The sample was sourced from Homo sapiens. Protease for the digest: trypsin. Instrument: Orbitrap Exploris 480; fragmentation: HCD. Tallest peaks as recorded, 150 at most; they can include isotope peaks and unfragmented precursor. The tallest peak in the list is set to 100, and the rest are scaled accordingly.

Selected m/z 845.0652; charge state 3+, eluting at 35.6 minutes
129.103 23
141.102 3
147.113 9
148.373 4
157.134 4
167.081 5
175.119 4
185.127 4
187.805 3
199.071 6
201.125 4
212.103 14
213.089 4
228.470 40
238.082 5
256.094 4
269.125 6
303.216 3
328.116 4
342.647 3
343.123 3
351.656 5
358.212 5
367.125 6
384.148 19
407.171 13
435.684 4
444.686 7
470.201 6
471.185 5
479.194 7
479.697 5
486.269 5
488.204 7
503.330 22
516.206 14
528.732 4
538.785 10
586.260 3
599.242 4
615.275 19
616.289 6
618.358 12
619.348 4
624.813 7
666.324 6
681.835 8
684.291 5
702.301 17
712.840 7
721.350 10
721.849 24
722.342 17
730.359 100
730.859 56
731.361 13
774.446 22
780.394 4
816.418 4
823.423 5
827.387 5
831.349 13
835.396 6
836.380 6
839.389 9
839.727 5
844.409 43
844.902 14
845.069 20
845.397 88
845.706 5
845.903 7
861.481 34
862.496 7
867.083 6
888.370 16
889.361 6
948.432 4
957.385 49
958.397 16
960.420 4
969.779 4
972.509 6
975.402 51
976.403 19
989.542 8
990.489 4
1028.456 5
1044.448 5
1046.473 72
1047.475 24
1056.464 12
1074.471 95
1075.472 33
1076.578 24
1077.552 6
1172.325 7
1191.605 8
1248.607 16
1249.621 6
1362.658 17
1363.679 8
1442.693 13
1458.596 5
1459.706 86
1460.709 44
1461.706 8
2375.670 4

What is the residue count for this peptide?
24 amino acid residues.

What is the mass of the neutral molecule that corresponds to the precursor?
The expression (m/z − 1.00728) × 3 evaluates to 2532.174 Da.

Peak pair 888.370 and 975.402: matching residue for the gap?
They sit 87.032 apart, and that matches serine (S) (residue mass 87.032).

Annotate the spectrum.
* 147.113 = y1 +K
* 303.216 = y2 +R
* 503.330 = y4 +SL
* 618.358 = y5 +D
* 774.446 = y7 +GV
* 861.481 = y8 +S
* 989.542 = y9 +Q
* 1076.578 = y10 +S
* 538.785 = y10 2+
* 1191.605 = y11 +D
* 1248.607 = y12 +G
* 624.813 = y12 2+
* 1362.658 = y13 +N
* 681.835 = y13 2+
* 1459.706 = y14 +P
* 730.359 = y14 2+
* 823.423 = y16 2+ +SV
* 516.206 = b4
* 615.275 = b5 +V
* 702.301 = b6 +S
* 351.656 = b6 2+
* 831.349 = b7 +E
* 888.370 = b8 +G
* 444.686 = b8 2+
* 975.402 = b9 +S
* 488.204 = b9 2+
* 1074.471 = b10 +V
* 586.260 = b11 2+ +P
* 129.103 = y1-H2O
* 972.509 = y9-NH3
* 486.269 = y9-H2O 2+
* 1442.693 = y14-NH3
* 721.350 = y14-H2O 2+
* 721.849 = y14-NH3 2+
* 384.148 = b3-NH3
* 684.291 = b6-H2O
* 342.647 = b6-H2O 2+
* 407.171 = b7-H2O 2+
* 435.684 = b8-H2O 2+
* 957.385 = b9-H2O
* 479.194 = b9-H2O 2+
* 1056.464 = b10-H2O
* 528.732 = b10-H2O 2+
* 1046.473 = a10
* 839.389 = precursor-NH3 3+
* 845.069 = precursor 3+
* 201.125 = internal-SL
* 212.103 = internal-PN
* 269.125 = internal-PNG
* 471.185 = internal-PNGDS
* 599.242 = internal-PNGDSQ
* 479.697 = b9-H2O 2+ isotope
* 730.859 = y14 2+ isotope
* 731.361 = y14 2+ 2nd isotope
* 839.727 = precursor-NH3 3+ isotope
* 958.397 = b9-H2O isotope
* 976.403 = b9 isotope
* 1047.475 = a10 isotope
* 1075.472 = b10 isotope
* 1249.621 = y12 isotope
* 1460.709 = y14 isotope
* 1461.706 = y14 2nd isotope

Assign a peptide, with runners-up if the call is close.
RDEDVSEGSVPNGDSQSGVDSLRK, probability 0.99

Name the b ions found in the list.
b4, b5, b6, b7, b8, b9, b10 and b11.

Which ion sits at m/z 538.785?
The peak at m/z 538.785 belongs to y10 2+, i.e. the last 10 residues (SQSGVDSLRK), charge 2+.